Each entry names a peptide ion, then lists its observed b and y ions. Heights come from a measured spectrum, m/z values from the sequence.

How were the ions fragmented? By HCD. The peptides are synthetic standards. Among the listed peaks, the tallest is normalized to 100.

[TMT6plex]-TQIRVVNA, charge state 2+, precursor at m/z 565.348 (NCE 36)
(204.098,34) (y2)
(303.166,10) (y3)
(331.218,26) (b1)
(364.734,77) (b4^2)
(414.269,23) (b5^2)
(459.276,100) (b2)
(463.803,40) (b6^2)
(520.824,74) (b7^2)
(558.336,11) (y5)
(572.361,39) (b3)
(671.420,21) (y6)
(799.478,40) (y7)
(827.530,6) (b5)
(926.598,10) (b6)

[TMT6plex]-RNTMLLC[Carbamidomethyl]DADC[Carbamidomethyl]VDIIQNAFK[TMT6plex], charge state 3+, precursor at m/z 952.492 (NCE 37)
(366.705,2) (b4^2)
(376.276,38) (y1)
(386.271,3) (b1)
(423.247,6) (b5^2)
(479.789,5) (b6^2)
(500.314,2) (b2)
(523.344,31) (y2)
(559.804,7) (b7^2)
(594.381,23) (y3)
(617.318,51) (b8^2)
(652.836,7) (b9^2)
(708.424,33) (y4)
(710.350,54) (b10^2)
(732.402,5) (b4)
(790.365,21) (b11^2)
(836.483,25) (y5)
(839.899,5) (b12^2)
(845.486,6) (b5)
(897.413,100) (b13^2)
(949.567,17) (y6)
(953.955,8) (b14^2)
(958.571,6) (b6)
(1062.651,5) (y7)
(1074.526,2) (b16^2)
(1118.601,1) (b7)
(1177.678,6) (y8)
(1233.628,6) (b8)
(1419.692,5) (b10)
(1793.818,1) (b13)

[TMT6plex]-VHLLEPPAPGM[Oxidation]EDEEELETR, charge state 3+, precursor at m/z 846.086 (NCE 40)
(175.119,13) (y1)
(233.652,11) (b2^2)
(276.167,28) (y2)
(290.194,14) (b3^2)
(329.239,39) (b1)
(346.736,5) (b4^2)
(405.209,5) (y3)
(411.258,4) (b5^2)
(459.784,11) (b6^2)
(466.298,100) (b2)
(518.293,11) (y4)
(579.382,60) (b3)
(647.336,10) (y5)
(692.466,27) (b4)
(725.804,2) (y12^2)
(776.378,10) (y6)
(821.508,30) (b5)
(905.421,21) (y7)
(918.561,2) (b6)
(1020.448,11) (y8)
(1086.651,1) (b8)
(1149.491,9) (y9)
(1353.547,2) (y11)
(1450.600,2) (y12)